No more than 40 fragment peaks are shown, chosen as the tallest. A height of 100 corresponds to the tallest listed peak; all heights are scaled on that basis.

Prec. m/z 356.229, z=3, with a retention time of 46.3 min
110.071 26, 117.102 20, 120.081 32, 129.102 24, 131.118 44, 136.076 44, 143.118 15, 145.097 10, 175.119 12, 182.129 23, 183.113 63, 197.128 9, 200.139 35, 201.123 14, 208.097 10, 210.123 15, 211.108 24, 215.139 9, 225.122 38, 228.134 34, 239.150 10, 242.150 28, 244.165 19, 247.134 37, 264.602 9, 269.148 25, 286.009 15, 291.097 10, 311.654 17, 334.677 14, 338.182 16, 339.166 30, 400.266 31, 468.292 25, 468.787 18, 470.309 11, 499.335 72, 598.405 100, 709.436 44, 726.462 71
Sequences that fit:
1. LQVQVVRPK (99%)
PTMs: none | Formula: C48H87N15O12 | Intensity explained: 40% | Backbone bonds with an ion: 6 of 8 | Species: Bos taurus
Peak labels:
110.071 26 [?], 117.102 20 [?], 120.081 32 [?], 129.102 24 [y1-18], 131.118 44 [?], 136.076 44 [?], 143.118 15 [?], 145.097 10 [?], 175.119 12 [?], 182.129 23 [?], 183.113 63 [?], 197.128 9 [?], 200.139 35 [?], 201.123 14 [?], 208.097 10 [?], 210.123 15 [?], 211.108 24 [?], 215.139 9 [?], 225.122 38 [b2-17], 228.134 34 [?], 239.150 10 [?], 242.150 28 [b2], 244.165 19 [y2], 247.134 37 [?], 264.602 9 [?], 269.148 25 [?], 286.009 15 [?], 291.097 10 [?], 311.654 17 [?], 334.677 14 [?], 338.182 16 [?], 339.166 30 [?], 400.266 31 [y3], 468.292 25 [?], 468.787 18 [y8-17^2+], 470.309 11 [?], 499.335 72 [y4], 598.405 100 [y5], 709.436 44 [y6-17], 726.462 71 [y6]

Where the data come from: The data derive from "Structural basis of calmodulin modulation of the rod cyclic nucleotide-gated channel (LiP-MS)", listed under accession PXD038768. The origin of the sample is Bos taurus. For digestion, trypsin was used. Instrument and fragmentation method: Orbitrap Exploris 480, HCD.